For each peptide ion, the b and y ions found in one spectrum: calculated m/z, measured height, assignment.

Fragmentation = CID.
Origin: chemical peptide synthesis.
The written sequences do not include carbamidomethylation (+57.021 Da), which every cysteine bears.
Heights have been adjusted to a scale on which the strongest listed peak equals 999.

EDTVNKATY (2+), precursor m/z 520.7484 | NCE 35
596.30: 999 (y5)
182.08: 950 (y1)
859.42: 865 (b8)
283.13: 707 (y2)
430.21: 402 (b8²⁺)
758.37: 366 (b7)
796.42: 292 (y7)
482.26: 280 (y4)
398.71: 219 (y7²⁺)
695.37: 207 (y6)
245.08: 85 (b2)
354.17: 85 (y3)
687.33: 85 (b6)
445.19: 73 (b4)
346.12: 61 (b3)
559.24: 37 (b5)
348.19: 24 (y6²⁺)
344.17: 12 (b6²⁺)
456.23: 12 (y8²⁺)

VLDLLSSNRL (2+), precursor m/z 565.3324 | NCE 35
499.79: 999 (b9²⁺)
576.31: 609 (y5)
554.35: 390 (b5)
441.27: 230 (b4)
489.28: 220 (y4)
689.39: 190 (y6)
917.51: 180 (y8)
328.19: 160 (b3)
402.25: 80 (y3)
641.39: 80 (b6)
998.56: 80 (b9)
459.26: 50 (y8²⁺)
515.80: 50 (y9²⁺)
802.48: 50 (y7)
213.16: 40 (b2)
288.20: 30 (y2)
728.42: 30 (b7)
345.20: 20 (y6²⁺)

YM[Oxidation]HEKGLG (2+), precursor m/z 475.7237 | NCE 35
438.21: 999 (b7²⁺)
640.34: 722 (y6)
320.67: 325 (y6²⁺)
311.11: 193 (b2)
394.19: 96 (y7²⁺)
503.28: 96 (y5)
374.24: 84 (y4)
705.30: 72 (b5)
577.21: 60 (b4)
353.15: 48 (b5²⁺)
448.16: 48 (b3)
762.32: 48 (b6)
381.67: 36 (b6²⁺)
189.12: 24 (y2)
787.38: 12 (y7)

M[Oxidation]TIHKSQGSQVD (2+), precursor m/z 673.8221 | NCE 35
607.30: 999 (b11²⁺)
557.77: 260 (b10²⁺)
986.47: 250 (b9)
985.47: 220 (y9)
633.28: 200 (y6)
848.41: 180 (y8)
627.33: 170 (b5)
842.42: 150 (b7)
499.23: 120 (b4)
249.09: 110 (b2)
362.17: 100 (b3)
493.74: 100 (b9²⁺)
600.30: 70 (y11²⁺)
899.44: 70 (b8)
549.78: 60 (y10²⁺)
720.32: 60 (y7)
714.36: 40 (b6)
233.11: 20 (y2)
450.22: 20 (b8²⁺)
505.23: 20 (y5)
1098.55: 20 (y10)
448.20: 10 (y4)
1114.53: 10 (b10)

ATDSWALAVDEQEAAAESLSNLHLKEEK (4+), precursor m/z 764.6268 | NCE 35
1071.02: 999 (y19²⁺)
747.37: 829 (y20³⁺)
832.43: 639 (y23³⁺)
808.75: 629 (y22³⁺)
745.35: 460 (b7)
749.40: 400 (y13²⁺)
714.35: 390 (y19³⁺)
884.96: 390 (y16²⁺)
948.99: 370 (y17²⁺)
961.81: 320 (y26³⁺)
816.39: 310 (b8)
1120.56: 310 (y20²⁺)
784.92: 290 (y14²⁺)
894.45: 290 (y24³⁺)
1156.07: 260 (y21²⁺)
820.44: 220 (y15²⁺)
1013.51: 210 (y18²⁺)
915.46: 180 (b9)
632.27: 150 (b6)
927.45: 140 (b26³⁺)
632.99: 110 (y17³⁺)
713.88: 100 (y12²⁺)
561.23: 90 (b5)
649.36: 90 (y11²⁺)
1212.62: 70 (y22²⁺)
676.01: 60 (y18³⁺)
771.05: 60 (y21³⁺)
533.29: 40 (y4)
547.29: 40 (y15³⁺)
549.30: 40 (y9²⁺)
1030.48: 40 (b10)
505.79: 30 (y8²⁺)
605.84: 30 (y10²⁺)
1010.56: 30 (y8)
1159.53: 30 (b11)
375.15: 20 (b4)
476.26: 20 (y12³⁺)
646.38: 20 (y5)
896.52: 20 (y7)
1287.59: 20 (b12)
276.16: 10 (y2)
288.12: 10 (b3)
299.51: 10 (y7³⁺)
405.20: 10 (y3)
590.31: 10 (y16³⁺)
970.46: 10 (b27³⁺)
1097.59: 10 (y9)
1416.63: 10 (b13)
1487.66: 10 (b14)

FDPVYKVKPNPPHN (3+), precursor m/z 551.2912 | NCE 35
464.23: 999 (y4)
695.39: 160 (y12²⁺)
597.32: 60 (y10²⁺)
263.10: 30 (b2)
515.79: 30 (y9²⁺)
646.86: 20 (y11²⁺)
675.32: 20 (y6)
760.41: 20 (b13²⁺)
338.16: 10 (y6²⁺)

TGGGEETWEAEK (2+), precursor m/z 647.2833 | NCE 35
892.40: 999 (y7)
763.36: 829 (y6)
662.31: 599 (y5)
476.24: 430 (y4)
347.19: 380 (y3)
1135.49: 360 (y10)
568.25: 220 (y10²⁺)
402.16: 210 (b5)
1021.45: 210 (y8)
596.76: 200 (y11²⁺)
1078.47: 200 (y9)
1147.45: 190 (b11)
531.20: 180 (b6)
947.37: 160 (b9)
276.16: 130 (y2)
632.25: 120 (b7)
1018.41: 120 (b10)
818.33: 100 (b8)
273.12: 60 (b4)
216.10: 50 (b3)
1192.51: 50 (y11)
539.74: 20 (y9²⁺)

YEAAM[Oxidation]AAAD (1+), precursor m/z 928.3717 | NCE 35
795.33: 999 (b8)
724.30: 639 (b7)
653.26: 190 (b6)
582.22: 80 (b5)
636.27: 80 (y7)
494.19: 50 (y5)
565.23: 40 (y6)
435.19: 20 (b4)
364.15: 10 (b3)

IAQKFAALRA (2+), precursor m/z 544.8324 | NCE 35
648.38: 999 (y6)
501.31: 500 (y5)
488.29: 410 (y9²⁺)
500.31: 380 (b9²⁺)
776.48: 360 (y7)
430.28: 220 (y4)
452.77: 150 (y8²⁺)
313.19: 140 (b3)
588.35: 130 (b5)
904.54: 90 (y8)
359.24: 80 (y3)
441.28: 80 (b4)
730.42: 80 (b7)
659.39: 70 (b6)
388.74: 60 (y7²⁺)
185.13: 50 (b2)
246.16: 40 (y2)
843.51: 40 (b8)
422.26: 10 (b8²⁺)
975.57: 10 (y9)

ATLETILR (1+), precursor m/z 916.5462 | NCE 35
502.33: 999 (y4)
629.35: 160 (b6)
516.27: 100 (b5)
401.29: 80 (y3)
744.46: 80 (y6)
415.22: 70 (b4)
631.38: 70 (y5)
288.20: 50 (y2)
742.43: 50 (b7)
845.51: 50 (y7)
286.18: 20 (b3)

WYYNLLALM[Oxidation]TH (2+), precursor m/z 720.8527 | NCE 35
588.28: 999 (y5)
701.37: 759 (y6)
1091.56: 679 (y9)
517.24: 480 (y4)
853.42: 400 (b6)
404.16: 300 (y3)
740.34: 280 (b5)
928.49: 270 (y8)
350.15: 200 (b2)
1037.55: 180 (b8)
924.46: 170 (b7)
814.45: 160 (y7)
513.21: 90 (b3)
627.26: 80 (b4)
546.28: 70 (y9²⁺)
1184.58: 50 (b9)
1254.62: 50 (y10)
257.12: 40 (y2)
627.81: 40 (y10²⁺)
351.19: 30 (y6²⁺)
1285.63: 30 (b10)
464.75: 10 (y8²⁺)

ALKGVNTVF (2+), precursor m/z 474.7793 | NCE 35
783.47: 999 (b8)
392.24: 819 (b8²⁺)
166.09: 420 (y1)
684.40: 270 (b7)
469.31: 130 (b5)
764.43: 110 (y7)
342.71: 100 (b7²⁺)
583.36: 80 (b6)
313.22: 70 (b3)
265.15: 50 (y2)
185.13: 40 (b2)
366.20: 30 (y3)
370.24: 30 (b4)
382.72: 30 (y7²⁺)
636.34: 30 (y6)
439.26: 20 (y8²⁺)
480.25: 10 (y4)

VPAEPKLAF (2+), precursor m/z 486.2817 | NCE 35
436.75: 999 (y8²⁺)
575.36: 150 (y5)
775.43: 150 (y7)
397.21: 80 (b4)
478.30: 80 (y4)
403.74: 60 (b8²⁺)
806.48: 50 (b8)
197.13: 40 (b2)
166.09: 30 (y1)
704.40: 30 (y6)
872.49: 30 (y8)
237.12: 20 (y2)
622.36: 20 (b6)
735.44: 20 (b7)
268.17: 10 (b3)